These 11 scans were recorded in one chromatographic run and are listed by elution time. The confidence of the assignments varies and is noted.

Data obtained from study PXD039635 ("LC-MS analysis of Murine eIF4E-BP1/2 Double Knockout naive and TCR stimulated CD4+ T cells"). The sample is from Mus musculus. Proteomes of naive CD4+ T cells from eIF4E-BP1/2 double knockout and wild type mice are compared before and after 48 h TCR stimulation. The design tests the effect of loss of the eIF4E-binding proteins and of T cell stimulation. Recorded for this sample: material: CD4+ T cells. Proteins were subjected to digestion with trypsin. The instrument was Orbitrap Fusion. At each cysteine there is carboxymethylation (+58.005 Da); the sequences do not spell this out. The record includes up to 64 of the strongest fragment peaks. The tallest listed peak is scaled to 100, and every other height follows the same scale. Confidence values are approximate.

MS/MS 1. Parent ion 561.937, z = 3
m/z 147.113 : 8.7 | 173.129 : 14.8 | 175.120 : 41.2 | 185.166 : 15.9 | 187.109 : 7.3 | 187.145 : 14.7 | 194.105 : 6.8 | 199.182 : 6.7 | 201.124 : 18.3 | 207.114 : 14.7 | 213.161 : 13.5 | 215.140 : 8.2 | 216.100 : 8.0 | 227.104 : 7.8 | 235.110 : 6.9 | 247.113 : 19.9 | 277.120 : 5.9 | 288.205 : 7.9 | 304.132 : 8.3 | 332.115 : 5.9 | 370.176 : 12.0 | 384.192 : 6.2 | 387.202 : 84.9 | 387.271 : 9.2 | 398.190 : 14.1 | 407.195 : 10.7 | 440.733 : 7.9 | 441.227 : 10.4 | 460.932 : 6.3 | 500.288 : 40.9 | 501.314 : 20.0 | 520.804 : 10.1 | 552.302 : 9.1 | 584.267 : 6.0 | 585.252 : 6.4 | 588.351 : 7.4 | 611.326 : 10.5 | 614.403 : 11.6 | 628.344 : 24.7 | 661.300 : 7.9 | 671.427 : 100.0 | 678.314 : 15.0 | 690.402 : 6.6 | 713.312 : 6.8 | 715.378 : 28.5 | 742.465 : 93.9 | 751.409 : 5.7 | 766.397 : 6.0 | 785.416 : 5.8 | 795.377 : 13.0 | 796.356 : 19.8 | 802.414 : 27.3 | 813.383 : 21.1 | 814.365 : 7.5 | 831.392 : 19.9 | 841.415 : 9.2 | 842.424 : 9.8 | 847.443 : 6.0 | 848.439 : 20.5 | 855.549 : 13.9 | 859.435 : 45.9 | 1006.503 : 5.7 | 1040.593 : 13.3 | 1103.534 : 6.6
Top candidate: ISSFENFGSSQLPDR
Probability correct: 0.99
Annotated peaks:
  387.202 y3
  859.435 y8
  175.120 y1
  500.288 y4
  715.378 y6
  802.414 y7
  628.344 y5
  201.124 b2
  678.314 b6
  173.129 a2
  370.176 y3-NH3
  611.326 y5-NH3
  842.424 y8-H2O 13C
  841.415 y8-H2O
  194.105 y3^2
  1103.534 y10-NH3
  1006.503 y9

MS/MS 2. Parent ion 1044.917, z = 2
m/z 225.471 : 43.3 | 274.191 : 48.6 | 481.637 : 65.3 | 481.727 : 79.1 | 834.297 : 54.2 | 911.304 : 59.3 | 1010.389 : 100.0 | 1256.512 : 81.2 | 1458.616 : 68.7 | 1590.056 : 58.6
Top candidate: SADEPMTTFVVCNECGNR
Probability correct: 0.60
Annotated peaks:
  1256.512 y10
  1458.616 y12
  911.304 y7

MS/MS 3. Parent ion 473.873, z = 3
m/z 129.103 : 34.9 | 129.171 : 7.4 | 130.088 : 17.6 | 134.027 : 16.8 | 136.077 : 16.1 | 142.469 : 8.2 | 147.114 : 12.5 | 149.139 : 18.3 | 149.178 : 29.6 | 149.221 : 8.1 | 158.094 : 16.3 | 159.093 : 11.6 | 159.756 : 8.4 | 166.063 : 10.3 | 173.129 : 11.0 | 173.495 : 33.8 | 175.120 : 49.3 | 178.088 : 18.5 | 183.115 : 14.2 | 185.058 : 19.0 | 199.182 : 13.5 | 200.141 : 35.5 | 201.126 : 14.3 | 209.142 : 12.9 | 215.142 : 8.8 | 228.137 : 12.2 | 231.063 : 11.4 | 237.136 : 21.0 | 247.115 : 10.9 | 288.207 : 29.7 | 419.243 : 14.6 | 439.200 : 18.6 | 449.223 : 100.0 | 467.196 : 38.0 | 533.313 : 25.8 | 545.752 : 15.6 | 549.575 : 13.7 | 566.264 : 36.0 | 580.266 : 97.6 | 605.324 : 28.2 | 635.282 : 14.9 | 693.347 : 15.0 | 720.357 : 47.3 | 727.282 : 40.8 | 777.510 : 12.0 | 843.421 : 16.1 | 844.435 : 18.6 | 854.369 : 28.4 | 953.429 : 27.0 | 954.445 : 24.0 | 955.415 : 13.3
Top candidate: DDVHVCIMCLR
Probability correct: 0.99
Annotated peaks:
  449.223 y3
  580.266 y4
  175.120 y1
  727.282 b6
  467.196 b4
  566.264 b5
  288.207 y2
  854.369 y6
  953.429 y7
  237.136 int. VH
  439.200 a4
  158.094 y1-NH3
  545.752 y8^2
  693.347 y5
  209.142 int. VH-CO
  231.063 b2

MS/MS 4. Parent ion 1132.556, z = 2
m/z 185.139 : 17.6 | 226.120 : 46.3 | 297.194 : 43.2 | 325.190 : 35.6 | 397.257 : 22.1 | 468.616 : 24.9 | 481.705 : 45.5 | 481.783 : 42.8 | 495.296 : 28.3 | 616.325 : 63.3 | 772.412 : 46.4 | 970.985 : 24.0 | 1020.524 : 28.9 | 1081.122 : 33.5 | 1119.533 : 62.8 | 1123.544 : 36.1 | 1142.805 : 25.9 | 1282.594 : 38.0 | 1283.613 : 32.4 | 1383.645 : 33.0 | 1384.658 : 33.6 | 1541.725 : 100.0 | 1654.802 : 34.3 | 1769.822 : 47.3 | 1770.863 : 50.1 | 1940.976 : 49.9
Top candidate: GPAVGIDLGTTYSCVGVFQHGK
Probability correct: 0.90
Annotated peaks:
  1541.725 y14
  616.325 y5
  1119.533 y10
  1769.822 y16
  772.412 y7
  226.120 b3
  297.194 a4
  1282.594 y11
  1123.544 p-H2O^2
  325.190 b4
  1654.802 y15
  1384.658 y12 13C
  1383.645 y12
  495.296 b6

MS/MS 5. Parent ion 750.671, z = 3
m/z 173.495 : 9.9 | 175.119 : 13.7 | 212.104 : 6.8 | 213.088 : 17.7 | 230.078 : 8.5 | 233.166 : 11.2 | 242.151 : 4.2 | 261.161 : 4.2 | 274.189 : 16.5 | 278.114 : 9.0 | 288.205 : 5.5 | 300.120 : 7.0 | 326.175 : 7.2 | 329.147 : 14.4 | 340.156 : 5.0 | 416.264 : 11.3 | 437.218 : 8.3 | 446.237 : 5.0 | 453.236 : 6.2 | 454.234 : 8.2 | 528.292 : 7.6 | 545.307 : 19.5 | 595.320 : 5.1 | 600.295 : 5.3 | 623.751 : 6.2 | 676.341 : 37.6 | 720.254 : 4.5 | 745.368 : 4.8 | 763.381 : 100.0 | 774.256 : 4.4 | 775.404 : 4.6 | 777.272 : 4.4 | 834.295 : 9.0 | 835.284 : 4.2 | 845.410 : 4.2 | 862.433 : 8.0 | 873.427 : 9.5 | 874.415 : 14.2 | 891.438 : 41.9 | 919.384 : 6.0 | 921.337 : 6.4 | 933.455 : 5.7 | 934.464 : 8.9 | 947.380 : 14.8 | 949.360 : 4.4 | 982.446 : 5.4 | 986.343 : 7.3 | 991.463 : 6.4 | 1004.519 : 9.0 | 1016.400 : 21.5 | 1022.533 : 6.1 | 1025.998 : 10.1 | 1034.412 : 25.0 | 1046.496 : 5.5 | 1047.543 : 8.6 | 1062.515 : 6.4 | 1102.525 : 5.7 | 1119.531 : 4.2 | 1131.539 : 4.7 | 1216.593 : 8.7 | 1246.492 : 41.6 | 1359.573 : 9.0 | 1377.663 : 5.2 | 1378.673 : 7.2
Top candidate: IFCCHGGLSPDLQSMEQIR
Probability correct: 0.99
Annotated peaks:
  763.381 y6
  891.438 y7
  1246.492 b11
  676.341 y5
  1034.412 b9
  1016.400 b9-H2O
  545.307 y4
  213.088 int. PD
  947.380 b8
  874.415 y7-NH3
  175.119 y1
  416.264 y3
  233.166 a2
  873.427 y7-H2O
  1004.519 y8
  834.295 b7
  1359.573 b12
  437.218 y7-H2O^2
  454.234 int. PDLQ
  326.175 int. PDL
  300.120 int. SPD
  623.751 b11^2
  919.384 a8
  1102.525 y9-NH3
  288.205 y2
  600.295 y10-NH3^2
  745.368 y6-H2O
  720.254 b5
  777.272 b6
  261.161 b2
  242.151 int. LQ
Apparently also in the isolation window: NDVITVQTPAFAESVTEGDVR [z=3] - b2 230.078, y2 274.189, b3 329.147, y4 446.237, y8 862.433, y10 1062.515, y13 1377.663

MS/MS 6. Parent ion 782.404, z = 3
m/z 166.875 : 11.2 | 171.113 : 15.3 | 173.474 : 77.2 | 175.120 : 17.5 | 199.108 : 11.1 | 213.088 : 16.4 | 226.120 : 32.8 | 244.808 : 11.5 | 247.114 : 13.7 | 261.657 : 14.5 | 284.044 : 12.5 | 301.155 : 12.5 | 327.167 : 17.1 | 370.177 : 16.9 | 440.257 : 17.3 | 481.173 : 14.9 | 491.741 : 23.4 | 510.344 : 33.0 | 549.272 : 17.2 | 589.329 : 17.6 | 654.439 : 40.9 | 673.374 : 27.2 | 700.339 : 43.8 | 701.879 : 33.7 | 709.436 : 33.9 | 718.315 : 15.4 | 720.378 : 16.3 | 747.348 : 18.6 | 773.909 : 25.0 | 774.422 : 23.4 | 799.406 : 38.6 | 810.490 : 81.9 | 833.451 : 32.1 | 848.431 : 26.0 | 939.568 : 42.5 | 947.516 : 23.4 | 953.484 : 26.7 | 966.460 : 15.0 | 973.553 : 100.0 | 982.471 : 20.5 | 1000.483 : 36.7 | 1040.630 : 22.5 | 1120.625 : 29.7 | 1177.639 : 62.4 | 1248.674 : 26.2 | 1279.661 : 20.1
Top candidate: TPQICVVGSGPAGFYTAQHLLK
Probability correct: 0.98
Annotated peaks:
  973.553 y8
  810.490 y7
  1177.639 y10
  700.339 b6
  799.406 b7
  1000.483 b10
  709.436 y6
  701.879 y13^2
  510.344 y4
  226.120 int. PQ
  1120.625 y9
  673.374 y12^2
  953.484 y18^2
  1248.674 y11
  773.909 y15^2
  982.471 b10-H2O
  589.329 y10^2
  440.257 b4
  327.167 b3
  171.113 a2
  199.108 b2

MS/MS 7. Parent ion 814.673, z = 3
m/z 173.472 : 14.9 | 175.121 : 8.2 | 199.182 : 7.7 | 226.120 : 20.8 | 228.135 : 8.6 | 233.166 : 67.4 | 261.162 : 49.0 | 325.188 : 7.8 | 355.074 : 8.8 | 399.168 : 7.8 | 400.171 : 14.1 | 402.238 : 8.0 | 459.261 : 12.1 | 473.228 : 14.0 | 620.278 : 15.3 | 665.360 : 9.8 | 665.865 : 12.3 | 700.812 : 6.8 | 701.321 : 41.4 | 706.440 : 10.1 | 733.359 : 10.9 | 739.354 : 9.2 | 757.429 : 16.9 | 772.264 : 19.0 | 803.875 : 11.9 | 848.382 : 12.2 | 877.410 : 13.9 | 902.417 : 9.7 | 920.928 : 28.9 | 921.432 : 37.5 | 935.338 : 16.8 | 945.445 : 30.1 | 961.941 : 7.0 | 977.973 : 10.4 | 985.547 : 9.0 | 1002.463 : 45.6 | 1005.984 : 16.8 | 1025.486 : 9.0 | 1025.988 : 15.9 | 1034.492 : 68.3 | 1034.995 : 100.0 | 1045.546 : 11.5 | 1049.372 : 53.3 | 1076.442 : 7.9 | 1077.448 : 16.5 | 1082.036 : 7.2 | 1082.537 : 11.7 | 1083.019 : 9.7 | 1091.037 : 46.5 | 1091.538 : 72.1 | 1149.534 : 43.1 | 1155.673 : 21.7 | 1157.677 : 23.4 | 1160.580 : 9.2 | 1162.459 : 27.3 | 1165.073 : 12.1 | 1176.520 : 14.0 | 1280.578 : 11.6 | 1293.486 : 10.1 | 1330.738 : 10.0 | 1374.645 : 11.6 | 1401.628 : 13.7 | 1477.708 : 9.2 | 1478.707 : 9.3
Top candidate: DMHGDSEYNIMFGPDICGPGTK
Probability correct: 0.99
Annotated peaks:
  1049.372 b9
  1002.463 y10
  1149.534 y11
  945.445 y9
  1162.459 b10
  772.264 b7
  620.278 y6
  473.228 y9^2
  848.382 y8
  459.261 y5
  1280.578 y12
  733.359 y7
  402.238 y4

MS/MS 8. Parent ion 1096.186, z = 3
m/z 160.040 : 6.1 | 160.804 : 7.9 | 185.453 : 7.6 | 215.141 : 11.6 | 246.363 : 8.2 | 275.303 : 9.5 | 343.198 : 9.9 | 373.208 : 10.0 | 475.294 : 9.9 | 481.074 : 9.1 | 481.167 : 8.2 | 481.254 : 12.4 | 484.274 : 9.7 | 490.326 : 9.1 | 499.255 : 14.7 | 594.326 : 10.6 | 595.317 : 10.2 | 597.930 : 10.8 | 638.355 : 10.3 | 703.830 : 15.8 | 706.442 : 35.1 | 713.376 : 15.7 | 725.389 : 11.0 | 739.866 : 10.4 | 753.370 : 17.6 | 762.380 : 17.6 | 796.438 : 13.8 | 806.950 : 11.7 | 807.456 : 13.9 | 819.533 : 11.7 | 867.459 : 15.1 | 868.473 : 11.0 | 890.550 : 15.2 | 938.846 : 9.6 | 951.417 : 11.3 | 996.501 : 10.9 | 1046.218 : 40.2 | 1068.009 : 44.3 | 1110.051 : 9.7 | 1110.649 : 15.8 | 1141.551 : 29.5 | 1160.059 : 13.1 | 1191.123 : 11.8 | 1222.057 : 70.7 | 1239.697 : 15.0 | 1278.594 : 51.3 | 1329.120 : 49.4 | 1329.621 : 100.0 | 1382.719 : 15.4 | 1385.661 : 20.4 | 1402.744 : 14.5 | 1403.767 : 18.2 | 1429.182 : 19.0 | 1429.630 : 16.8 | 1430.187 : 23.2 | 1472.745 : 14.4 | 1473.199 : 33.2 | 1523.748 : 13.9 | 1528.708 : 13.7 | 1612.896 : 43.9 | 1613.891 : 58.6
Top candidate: ITQSSLTICFPEYTGANKYDEAASYIQSK
Probability correct: 0.99
Annotated peaks:
  1329.621 y23^2 13C
  1222.057 y21^2
  1278.594 y22^2
  1329.120 y23^2
  1068.009 y19^2
  1141.551 y20^2
  1385.661 y24^2
  1429.182 y25^2
  867.459 y8
  499.255 b5-H2O
  796.438 y7
  215.141 b2
  725.389 y6
  996.501 y9
  638.355 y5
  475.294 y4
  343.198 b3

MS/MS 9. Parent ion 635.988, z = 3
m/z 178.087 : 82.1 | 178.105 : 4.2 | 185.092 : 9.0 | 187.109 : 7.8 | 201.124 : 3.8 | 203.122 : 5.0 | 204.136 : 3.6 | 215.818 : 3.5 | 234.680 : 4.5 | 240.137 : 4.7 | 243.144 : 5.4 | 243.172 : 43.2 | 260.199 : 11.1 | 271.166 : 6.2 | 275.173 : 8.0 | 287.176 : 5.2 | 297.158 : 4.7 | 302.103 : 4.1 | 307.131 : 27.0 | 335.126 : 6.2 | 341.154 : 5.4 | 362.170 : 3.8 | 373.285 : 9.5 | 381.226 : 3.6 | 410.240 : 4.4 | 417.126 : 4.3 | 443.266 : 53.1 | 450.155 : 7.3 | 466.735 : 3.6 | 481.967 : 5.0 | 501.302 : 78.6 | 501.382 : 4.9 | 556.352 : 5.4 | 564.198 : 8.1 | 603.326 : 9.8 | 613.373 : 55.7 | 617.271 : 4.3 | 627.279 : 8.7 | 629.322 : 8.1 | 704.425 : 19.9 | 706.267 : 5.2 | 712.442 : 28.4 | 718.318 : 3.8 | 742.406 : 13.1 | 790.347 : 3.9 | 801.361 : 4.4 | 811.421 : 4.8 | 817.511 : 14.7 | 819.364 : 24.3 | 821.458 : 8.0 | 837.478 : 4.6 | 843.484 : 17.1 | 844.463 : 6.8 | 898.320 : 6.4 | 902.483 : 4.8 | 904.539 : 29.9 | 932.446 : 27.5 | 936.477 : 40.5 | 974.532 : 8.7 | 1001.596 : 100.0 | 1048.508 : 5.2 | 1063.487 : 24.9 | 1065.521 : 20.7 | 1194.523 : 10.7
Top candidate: SKAECEILMMVGLPAAGK
Probability correct: 0.99
Annotated peaks:
  613.373 y7
  443.266 y5
  712.442 y8
  932.446 b8
  1063.487 b9
  819.364 b7
  843.484 y9
  1194.523 b10
  974.532 y10
  275.173 y3
  187.109 y2-NH3
  556.352 y6
  287.176 b3
  240.137 int. PAA
  297.158 int. PAAG
  801.361 b7-H2O
  204.136 y2

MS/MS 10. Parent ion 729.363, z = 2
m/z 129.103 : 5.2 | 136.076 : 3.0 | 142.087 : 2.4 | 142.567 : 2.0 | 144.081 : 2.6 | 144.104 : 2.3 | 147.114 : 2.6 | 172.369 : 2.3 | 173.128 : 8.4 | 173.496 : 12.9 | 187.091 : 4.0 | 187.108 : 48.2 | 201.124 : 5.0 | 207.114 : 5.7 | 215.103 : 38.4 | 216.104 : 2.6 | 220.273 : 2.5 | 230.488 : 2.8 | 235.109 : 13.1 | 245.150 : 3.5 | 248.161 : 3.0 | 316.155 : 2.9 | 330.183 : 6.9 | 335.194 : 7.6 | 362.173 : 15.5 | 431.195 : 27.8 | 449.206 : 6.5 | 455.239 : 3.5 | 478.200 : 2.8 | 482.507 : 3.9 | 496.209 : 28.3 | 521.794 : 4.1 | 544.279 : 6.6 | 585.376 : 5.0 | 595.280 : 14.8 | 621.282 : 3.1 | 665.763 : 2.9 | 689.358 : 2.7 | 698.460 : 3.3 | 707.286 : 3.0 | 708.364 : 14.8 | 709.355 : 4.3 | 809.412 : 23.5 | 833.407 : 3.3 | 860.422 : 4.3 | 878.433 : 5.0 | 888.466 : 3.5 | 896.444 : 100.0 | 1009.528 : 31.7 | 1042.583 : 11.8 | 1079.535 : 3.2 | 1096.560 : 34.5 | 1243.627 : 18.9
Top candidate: DVFSISTLVCSTK
Probability correct: 0.99
Annotated peaks:
  896.444 y8
  187.108 a2
  215.103 b2
  1096.560 y10
  1009.528 y9
  496.209 y4
  431.195 b4-H2O
  809.412 y7
  1243.627 y11
  362.173 b3
  708.364 y6
  595.280 y5
  235.109 int. FS
  173.128 int. SI-CO
  335.194 y3
  544.279 b5-H2O
  449.206 b4
  207.114 int. FS-CO
  129.103 y1-H2O
  201.124 int. SI
  878.433 y8-H2O
  1079.535 y10-NH3
  248.161 y2
  478.200 y4-H2O
  147.114 y1

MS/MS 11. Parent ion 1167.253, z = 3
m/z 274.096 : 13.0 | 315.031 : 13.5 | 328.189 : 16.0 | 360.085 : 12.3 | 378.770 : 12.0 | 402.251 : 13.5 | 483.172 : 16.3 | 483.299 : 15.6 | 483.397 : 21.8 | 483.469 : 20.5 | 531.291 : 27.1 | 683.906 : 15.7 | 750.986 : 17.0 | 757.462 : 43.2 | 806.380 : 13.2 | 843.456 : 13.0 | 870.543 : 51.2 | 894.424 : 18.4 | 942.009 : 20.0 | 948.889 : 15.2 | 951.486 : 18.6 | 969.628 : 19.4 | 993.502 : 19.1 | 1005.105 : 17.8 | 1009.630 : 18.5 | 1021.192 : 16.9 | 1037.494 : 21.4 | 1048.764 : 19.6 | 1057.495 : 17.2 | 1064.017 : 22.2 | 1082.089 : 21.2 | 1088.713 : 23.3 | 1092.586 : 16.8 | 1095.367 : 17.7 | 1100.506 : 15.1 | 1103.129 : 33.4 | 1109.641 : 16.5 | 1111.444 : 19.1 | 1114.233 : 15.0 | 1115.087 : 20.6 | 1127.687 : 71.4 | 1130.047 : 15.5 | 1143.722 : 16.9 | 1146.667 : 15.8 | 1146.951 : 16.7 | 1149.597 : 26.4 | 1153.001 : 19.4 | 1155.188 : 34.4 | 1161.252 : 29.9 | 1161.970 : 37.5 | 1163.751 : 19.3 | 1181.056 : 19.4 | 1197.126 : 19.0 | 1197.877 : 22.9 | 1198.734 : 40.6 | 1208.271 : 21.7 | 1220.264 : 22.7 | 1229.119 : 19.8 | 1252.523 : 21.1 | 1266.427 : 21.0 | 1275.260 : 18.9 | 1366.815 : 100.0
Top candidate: DVLFLKDCVGPEVENACANPAAGTVILLENLR
Probability correct: 0.90
Annotated peaks:
  1366.815 y13
  1127.687 y10
  870.543 y7
  757.462 y6
  1198.734 y11
  1161.252 p-H2O^3
  531.291 y4
  969.628 y8
  894.424 b16^2
  328.189 b3
  683.906 y13^2
  402.251 y3